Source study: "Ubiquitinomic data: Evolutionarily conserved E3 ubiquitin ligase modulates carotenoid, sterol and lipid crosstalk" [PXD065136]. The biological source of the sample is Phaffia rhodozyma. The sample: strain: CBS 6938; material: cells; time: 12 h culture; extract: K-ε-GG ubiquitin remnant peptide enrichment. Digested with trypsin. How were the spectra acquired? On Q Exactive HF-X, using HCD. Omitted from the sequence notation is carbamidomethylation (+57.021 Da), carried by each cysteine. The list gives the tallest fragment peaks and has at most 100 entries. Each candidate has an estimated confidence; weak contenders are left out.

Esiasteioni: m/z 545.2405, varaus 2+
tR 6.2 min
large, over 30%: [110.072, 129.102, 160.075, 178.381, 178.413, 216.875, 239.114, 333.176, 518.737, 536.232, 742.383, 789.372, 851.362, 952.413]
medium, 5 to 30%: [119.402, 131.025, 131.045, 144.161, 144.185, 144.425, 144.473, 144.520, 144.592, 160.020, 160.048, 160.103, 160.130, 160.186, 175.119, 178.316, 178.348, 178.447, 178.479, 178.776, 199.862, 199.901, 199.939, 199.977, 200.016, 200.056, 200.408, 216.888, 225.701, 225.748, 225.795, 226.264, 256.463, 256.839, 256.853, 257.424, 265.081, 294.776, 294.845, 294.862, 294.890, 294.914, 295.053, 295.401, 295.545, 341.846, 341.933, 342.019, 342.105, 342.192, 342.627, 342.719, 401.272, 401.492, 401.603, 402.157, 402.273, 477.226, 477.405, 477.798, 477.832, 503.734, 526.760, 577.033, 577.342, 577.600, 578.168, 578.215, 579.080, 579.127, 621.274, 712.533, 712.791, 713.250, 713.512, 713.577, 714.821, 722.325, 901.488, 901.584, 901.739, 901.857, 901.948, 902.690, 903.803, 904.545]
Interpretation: HTETGSACAR - 90%
Formula: C41H68N16O17S | Calculated mass: 1088.4669 Da | Explained intensity: 14% | Bond coverage: 6 of 9 | From protein: Uncharacterized protein CLU1/cluA/TIF31 involved in mitochondrial morphology/distribution, also found associated with eIF-3 (A0A0F7SHE6) | Position in protein: 1161-1170 | Taxon: Phaffia rhodozyma | Neutral mass: 1088.466 Da | Order not fixed by the main ion series: G5-S6, A7-A9
Explained peaks: {"H immonium": 110.07, "y1+": 175.12, "b2+": 239.11, "y4+": 477.23, "parent-H2O++": 536.23, "y6+": 621.27, "y7+": 722.33, "y8+": 851.36, "y9+": 952.41}